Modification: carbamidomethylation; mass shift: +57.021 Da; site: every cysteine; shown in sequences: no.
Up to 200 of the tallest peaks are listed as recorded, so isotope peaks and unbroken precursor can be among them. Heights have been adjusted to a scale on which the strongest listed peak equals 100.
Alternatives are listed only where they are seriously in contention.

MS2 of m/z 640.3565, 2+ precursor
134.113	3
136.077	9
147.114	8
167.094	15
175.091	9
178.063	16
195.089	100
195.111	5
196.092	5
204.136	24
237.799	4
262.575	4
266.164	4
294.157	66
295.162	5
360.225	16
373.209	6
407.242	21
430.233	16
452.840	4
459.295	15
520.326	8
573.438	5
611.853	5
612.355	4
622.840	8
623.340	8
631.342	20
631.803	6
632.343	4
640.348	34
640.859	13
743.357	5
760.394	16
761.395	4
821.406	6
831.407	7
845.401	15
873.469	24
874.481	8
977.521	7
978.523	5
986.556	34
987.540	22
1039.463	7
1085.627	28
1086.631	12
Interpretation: GHVLIEGDVGVGK
Est. probability: 99%
Mods: none
Molecular formula: C56H94N16O18
Theoretical neutral mass: 1278.6932 Da
Precursor mass error: +4.1 ppm
Explained intensity: 69%
Backbone bonds with an ion: 11 of 12
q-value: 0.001
Assignments: 147.114 -> y1, 167.094 -> a2, 195.089 -> b2, 196.092 -> b2 iso1, 204.136 -> y2, 266.164 -> a3, 294.157 -> b3, 295.162 -> b3 iso1, 360.225 -> y4, 407.242 -> b4, 459.295 -> y5, 520.326 -> b5, 611.853 -> y12 2+, 612.355 -> y12 2+ iso1, 631.342 -> y7, 632.343 -> y7 iso1, 743.357 -> y8-NH3, 760.394 -> y8, 761.395 -> y8 iso1, 821.406 -> b8, 873.469 -> y9, 977.521 -> b10, 978.523 -> b10 iso1, 986.556 -> y10, 1085.627 -> y11, 1086.631 -> y11 iso1

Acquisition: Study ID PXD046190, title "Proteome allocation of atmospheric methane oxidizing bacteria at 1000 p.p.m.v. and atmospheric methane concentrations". Species in the dataset: Methylocystis rosea SV97 and Methylocapsa palsarum. The study asks how atmospheric methane-oxidizing bacteria adjust their proteome to grow on air. Filter cultures of three strains (Methylocapsa gorgona MG08, Methylocystis rosea SV97, Methylocapsa palsarum NE2) were grown on air (~1.9 p.p.m.v. CH4) for seven months or on ~1000 p.p.m.v. CH4 in air for two weeks. Their proteomes were compared by label-free LC-MS/MS. Lyophilized filter-grown cells sonicated in urea/SDC/TEAB, reduced with DTT, alkylated with IAA, digested with Lys-C and trypsin, SDC precipitated, C18 cleanup; label-free LC-MS/MS on Orbitrap Exploris 480. Conditions of this sample: strain: MG08; material: cells from filter culture. Peptides were produced with trypsin as the protease. MS instrument: Orbitrap Exploris 480 | fragmentation: HCD.